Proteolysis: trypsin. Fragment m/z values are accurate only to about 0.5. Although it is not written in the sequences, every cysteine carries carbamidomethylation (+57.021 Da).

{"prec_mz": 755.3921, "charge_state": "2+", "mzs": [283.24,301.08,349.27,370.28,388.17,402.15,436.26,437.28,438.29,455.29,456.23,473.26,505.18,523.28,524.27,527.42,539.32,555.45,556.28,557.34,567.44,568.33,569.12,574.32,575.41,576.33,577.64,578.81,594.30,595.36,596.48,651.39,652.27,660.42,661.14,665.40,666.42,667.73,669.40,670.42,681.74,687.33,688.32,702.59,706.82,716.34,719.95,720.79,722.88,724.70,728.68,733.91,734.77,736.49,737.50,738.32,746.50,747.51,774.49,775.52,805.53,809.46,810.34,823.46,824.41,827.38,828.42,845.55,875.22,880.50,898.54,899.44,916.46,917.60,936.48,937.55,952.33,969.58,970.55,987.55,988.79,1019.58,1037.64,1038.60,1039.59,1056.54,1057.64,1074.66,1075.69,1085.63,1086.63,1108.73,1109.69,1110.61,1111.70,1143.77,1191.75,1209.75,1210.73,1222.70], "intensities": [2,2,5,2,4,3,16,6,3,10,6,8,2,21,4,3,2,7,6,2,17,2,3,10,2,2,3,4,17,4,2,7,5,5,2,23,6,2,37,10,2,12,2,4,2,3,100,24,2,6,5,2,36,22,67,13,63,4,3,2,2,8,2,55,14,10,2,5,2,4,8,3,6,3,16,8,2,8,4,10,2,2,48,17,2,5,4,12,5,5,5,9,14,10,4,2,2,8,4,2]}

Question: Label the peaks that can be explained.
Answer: y3 +TTK 349.27; y4 +S 436.26; y5 +S 523.28; y6 +A 594.30; y7 +A 665.40; y8 +A 736.49; y9 +S 823.46; y10 +I 936.48; y11 +T 1037.64; y12 +A 1108.73; y13 +T 1209.75; y15 2+ +TQ 719.95; b4 402.15; b5 +A 473.26; b6 +T 574.32; b7 +I 687.33; b8 +S 774.49; b9 +A 845.55; b10 +A 916.46; b11 +A 987.55; b12 +S 1074.66; y6-H2O 576.33; y11-H2O 1019.58; b5-H2O 455.29; b9-H2O 827.38; b10-H2O 898.54; b11-H2O 969.58; b12-H2O 1056.54; b7-H2O or y14 2+ 669.40; p-H2O 2+ 746.50; y4 iso1 437.28; y5 iso1 524.27; b6 iso1 575.41; y6 iso1 595.36; y7 iso1 666.42; b7 iso1 688.32; y9 iso1 824.41; b10 iso1 917.60; y10 iso1 937.55; y11 iso1 1038.60; b12 iso1 1075.69; y13 iso1 1210.73

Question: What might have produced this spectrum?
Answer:
1. ATQTATISAAASSTTK 0.99

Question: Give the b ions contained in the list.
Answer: b4, b5, b6, b7, b8, b9, b10, b11 and b12.

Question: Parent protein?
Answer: Glutamyl-tRNA reductase (HemA, Q9FPR7), residues 35 to 50.